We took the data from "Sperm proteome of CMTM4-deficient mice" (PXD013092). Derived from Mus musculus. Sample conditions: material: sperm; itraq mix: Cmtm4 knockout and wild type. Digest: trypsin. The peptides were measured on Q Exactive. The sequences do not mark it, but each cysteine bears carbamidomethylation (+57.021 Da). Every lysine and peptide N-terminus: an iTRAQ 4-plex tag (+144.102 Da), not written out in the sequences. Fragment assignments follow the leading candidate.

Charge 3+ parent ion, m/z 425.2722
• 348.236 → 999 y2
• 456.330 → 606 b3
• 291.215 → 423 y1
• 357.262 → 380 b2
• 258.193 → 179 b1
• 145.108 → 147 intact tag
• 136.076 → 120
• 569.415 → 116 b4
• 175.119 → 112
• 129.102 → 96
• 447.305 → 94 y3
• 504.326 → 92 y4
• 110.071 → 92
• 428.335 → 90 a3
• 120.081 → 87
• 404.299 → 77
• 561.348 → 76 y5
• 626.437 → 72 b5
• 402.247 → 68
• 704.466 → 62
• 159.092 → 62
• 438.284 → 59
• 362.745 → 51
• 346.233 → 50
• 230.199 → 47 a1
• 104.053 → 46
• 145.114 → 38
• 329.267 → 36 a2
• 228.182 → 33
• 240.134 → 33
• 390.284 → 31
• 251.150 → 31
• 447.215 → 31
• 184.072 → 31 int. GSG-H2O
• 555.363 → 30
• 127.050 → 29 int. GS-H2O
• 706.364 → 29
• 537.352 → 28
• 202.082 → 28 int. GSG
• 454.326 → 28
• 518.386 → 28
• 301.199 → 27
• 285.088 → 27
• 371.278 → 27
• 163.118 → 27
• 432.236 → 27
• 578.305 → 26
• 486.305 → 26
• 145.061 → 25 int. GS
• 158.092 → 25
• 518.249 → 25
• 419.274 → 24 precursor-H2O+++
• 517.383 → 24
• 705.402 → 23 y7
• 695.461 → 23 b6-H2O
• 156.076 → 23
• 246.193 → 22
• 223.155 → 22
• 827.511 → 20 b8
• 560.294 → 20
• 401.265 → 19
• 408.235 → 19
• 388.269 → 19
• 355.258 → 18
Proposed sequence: LVVLGSGGVGK
Confidence in the match: 0.50
Alternatives: LVVIGSGGVGK (confidence 0.50)
Mass alone cannot separate the I and L versions.
Neutral mass: 1272.795 Da